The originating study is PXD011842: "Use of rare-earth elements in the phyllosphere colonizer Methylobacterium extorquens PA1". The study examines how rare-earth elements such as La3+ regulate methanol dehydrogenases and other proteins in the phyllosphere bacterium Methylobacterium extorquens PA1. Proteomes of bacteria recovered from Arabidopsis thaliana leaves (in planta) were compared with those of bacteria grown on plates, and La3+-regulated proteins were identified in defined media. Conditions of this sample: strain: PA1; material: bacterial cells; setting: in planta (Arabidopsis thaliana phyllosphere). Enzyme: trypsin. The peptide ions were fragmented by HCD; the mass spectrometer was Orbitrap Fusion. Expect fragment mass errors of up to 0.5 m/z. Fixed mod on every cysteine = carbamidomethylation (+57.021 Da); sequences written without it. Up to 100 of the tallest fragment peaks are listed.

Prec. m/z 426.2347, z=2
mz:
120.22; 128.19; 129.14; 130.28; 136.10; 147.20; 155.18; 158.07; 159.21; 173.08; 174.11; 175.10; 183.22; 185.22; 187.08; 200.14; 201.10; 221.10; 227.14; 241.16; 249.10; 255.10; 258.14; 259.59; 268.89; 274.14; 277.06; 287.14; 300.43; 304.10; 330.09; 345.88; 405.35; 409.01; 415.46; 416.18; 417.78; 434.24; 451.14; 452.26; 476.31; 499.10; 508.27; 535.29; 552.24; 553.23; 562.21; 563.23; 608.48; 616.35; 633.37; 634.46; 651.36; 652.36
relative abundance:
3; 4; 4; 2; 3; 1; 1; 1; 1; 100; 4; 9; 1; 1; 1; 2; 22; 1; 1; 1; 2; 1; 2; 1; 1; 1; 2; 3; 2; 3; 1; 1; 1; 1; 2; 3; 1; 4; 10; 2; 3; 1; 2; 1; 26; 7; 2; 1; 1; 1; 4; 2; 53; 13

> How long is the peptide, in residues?
A total of 7 residues.

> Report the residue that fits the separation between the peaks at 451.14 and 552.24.
gap=101.10; residue=threonine (T); residue mass=101.05

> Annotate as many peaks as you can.
a(2) at 173.08; y(5) at 651.36; y(4) at 552.24; b(2) at 201.10; y(5) 13C at 652.36; y(3) at 451.14; y(1) at 175.10; y(4) 13C at 553.23; y(5)-H2O at 633.37; y(3)-NH3 at 434.24; y(2) at 304.10; y(2)-NH3 at 287.14; y(3) 13C at 452.26; y(5)-H2O 13C at 634.46

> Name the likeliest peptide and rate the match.
SIVTFER
ID confidence: near certain, 98%

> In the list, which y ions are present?
y1, y2, y3, y4 and y5.